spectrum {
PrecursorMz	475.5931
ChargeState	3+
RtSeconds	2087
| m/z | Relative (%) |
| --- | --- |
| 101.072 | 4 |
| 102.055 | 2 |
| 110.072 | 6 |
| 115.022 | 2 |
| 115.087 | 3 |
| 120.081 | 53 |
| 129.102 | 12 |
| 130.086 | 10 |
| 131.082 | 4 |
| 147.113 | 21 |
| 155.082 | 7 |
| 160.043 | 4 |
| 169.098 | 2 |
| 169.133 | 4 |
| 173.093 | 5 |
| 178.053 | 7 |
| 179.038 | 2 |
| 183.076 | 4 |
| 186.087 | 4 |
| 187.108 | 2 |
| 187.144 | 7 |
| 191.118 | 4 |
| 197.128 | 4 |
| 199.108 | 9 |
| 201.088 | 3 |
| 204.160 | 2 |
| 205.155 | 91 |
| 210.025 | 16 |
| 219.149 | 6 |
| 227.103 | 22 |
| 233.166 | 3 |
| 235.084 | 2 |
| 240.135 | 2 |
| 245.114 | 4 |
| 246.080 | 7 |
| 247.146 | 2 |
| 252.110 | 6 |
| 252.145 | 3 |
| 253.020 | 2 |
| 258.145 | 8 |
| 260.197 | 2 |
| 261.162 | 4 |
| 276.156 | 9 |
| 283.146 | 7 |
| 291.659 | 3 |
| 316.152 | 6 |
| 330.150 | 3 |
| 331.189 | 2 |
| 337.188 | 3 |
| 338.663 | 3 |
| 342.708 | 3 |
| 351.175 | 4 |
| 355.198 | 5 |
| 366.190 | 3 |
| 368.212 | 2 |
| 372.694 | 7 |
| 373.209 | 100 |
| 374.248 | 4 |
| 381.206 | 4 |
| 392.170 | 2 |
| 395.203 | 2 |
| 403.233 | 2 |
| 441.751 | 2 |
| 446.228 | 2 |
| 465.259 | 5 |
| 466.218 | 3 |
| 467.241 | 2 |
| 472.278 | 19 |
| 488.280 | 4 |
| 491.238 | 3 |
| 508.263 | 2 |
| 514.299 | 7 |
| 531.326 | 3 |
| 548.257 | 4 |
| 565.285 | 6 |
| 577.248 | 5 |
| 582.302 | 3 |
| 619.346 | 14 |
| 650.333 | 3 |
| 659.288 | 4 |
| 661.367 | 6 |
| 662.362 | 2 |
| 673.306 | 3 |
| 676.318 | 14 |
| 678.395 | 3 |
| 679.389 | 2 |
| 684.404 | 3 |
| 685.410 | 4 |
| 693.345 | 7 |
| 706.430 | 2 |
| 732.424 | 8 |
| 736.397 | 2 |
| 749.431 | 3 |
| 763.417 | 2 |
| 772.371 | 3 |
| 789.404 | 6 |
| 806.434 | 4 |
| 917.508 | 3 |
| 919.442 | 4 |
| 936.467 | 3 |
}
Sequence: VNHR[+0.9840]GQLFVPEK (confidence 90%)
Chemical formula: C64H101N19O18
Explained intensity: 57%
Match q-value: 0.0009
Observed mass: 1423.757 Da
Ions assigned:
Q immonium	101.072
E immonium	102.055
H immonium	110.072
F immonium	120.081
y1-H2O	129.102
y1-NH3	130.086
y1	147.113
int. VP-CO	169.133
int. GQ	186.087
y3++	187.108
int. VP	197.128
int. PE-CO	199.108
int. FV-CO	219.149
int. PE	227.103
int. LF-CO	233.166
int. FV	247.146
int. NH	252.110
y2-H2O	258.145
int. LF	261.162
y2	276.156
b5++	283.146
b6-NH3++	338.663
b3	351.175
y3-H2O	355.198
y3	373.209
b7-NH3++	395.203
int. NHR[+0.9840]G	466.218
y4	472.278
b4-NH3	491.238
b4	508.263
b5-NH3	548.257
b5	565.285
y5	619.346
b6-NH3	676.318
b6	693.345
y6	732.424
b7-NH3	789.404
b7	806.434
y8	917.508
b8-NH3	936.467

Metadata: The enzyme used for digestion was trypsin. Fragmentation: HCD; instrument: Q Exactive.